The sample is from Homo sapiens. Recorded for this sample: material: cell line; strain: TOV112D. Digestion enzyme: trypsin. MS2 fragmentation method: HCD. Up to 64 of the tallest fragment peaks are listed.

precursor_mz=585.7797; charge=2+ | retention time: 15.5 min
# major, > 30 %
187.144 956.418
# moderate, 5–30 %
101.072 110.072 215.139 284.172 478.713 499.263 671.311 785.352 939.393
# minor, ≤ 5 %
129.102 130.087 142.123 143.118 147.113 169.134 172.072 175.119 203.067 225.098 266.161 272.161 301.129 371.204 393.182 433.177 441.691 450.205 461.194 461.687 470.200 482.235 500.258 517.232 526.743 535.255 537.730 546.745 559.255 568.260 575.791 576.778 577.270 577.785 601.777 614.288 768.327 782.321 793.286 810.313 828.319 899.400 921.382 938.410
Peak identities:
m/z 147.113: y1 +K
m/z 284.172: y2 +H
m/z 371.204: y3 +S
m/z 499.263: y4 +Q
m/z 614.288: y5 +D
m/z 671.311: y6 +G
m/z 785.352: y7 +N
m/z 393.182: y7(2+)
m/z 899.400: y8 +N
m/z 450.205: y8(2+)
m/z 956.418: y9 +G
m/z 478.713: y9(2+)
m/z 535.255: y10(2+) +I
m/z 215.139: b2 +TI
m/z 272.161: b3 +G
m/z 129.102: y1-18
m/z 130.087: y1-17
m/z 266.161: y2-18
m/z 768.327: y7-17
m/z 441.691: y8-17(2+)
m/z 938.410: y9-18
m/z 939.393: y9-17
m/z 470.200: y9-17(2+)
m/z 526.743: y10-17(2+)
m/z 482.235: b5-18
m/z 187.144: a2
m/z 576.778: prec-18(2+)
m/z 577.270: prec-17(2+)
m/z 172.072: int GN
m/z 225.098: int SH
m/z 101.072: immonium Q
m/z 110.072: immonium H
Best match: TIGNNGDQSHK - firm, 99%
Modified residues: none
Elemental formula: C46H75N17O19
Bonds covered: 10 of 10